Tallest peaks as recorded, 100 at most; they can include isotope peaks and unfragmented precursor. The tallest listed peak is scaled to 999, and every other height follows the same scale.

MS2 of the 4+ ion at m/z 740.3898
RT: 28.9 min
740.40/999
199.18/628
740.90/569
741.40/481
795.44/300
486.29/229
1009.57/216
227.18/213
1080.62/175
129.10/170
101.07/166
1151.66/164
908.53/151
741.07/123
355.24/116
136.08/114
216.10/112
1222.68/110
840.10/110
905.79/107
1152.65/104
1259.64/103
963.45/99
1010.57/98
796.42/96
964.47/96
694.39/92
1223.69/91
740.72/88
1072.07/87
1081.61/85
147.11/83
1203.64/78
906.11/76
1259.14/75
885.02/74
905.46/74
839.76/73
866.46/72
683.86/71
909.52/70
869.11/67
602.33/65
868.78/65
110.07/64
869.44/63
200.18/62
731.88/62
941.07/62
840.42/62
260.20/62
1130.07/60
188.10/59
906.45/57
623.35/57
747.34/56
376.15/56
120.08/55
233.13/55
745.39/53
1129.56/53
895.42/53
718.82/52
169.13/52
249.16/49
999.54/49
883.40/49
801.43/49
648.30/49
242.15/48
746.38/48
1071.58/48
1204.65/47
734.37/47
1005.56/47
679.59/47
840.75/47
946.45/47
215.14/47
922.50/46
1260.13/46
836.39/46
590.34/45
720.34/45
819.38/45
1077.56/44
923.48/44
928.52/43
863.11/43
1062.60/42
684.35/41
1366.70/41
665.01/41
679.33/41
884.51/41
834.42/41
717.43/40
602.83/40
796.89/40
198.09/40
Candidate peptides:
* IIQSPYDGTSDKAFNVAAATITAHPEIK - secure
Elemental formula: C132H208N34O43; Theoretical neutral mass: 2957.5135 Da; Error: +5.6 ppm; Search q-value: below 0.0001; From protein: Periplasmic binding protein domain (DEACI_2058, A0A8S0WFV9)
Assigned peaks: y1 = 147.11, y2 = 260.20, y4 = 486.29, y5 = 623.35, y6 = 694.39, y7 = 795.44, y8 = 908.53, y9 = 1009.57, y10 = 1080.62, y11 = 1151.66, y12 = 1222.68, y21²⁺ = 1071.58, y24²⁺ = 1259.14, y24³⁺ = 839.76, y25³⁺ = 868.78, y26²⁺ = 1366.70, b2 = 227.18, b3 = 355.24, b15²⁺ = 819.38, y1-H2O = 129.10, y10-H2O = 1062.60, a2 = 199.18, internal QS-CO = 188.10, internal TI = 215.14, internal QS = 216.10, internal IQ = 242.15, internal PYD = 376.15, imm(Q) = 101.07, imm(H) = 110.07, imm(F) = 120.08, imm(Y) = 136.08, a2 13C = 200.18, y24³⁺ 13C = 840.10, y25³⁺ 13C = 869.11, y8 13C = 909.52, y12 13C = 1223.69, y24²⁺ 13C = 1259.64, y24²⁺ 13C2 = 1260.13

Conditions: This sample is of Acididesulfobacillus acetoxydans origin. Experimental condition: strain: DSM 29876; material: cells; medium: anoxic basal medium with glycerol and yeast extract; time: mid-exponential phase; treatment: nitrate as electron acceptor (20 mM nitrate). The protein sample was treated with trypsin for digestion. Acquired on Orbitrap Exploris 480 with HCD.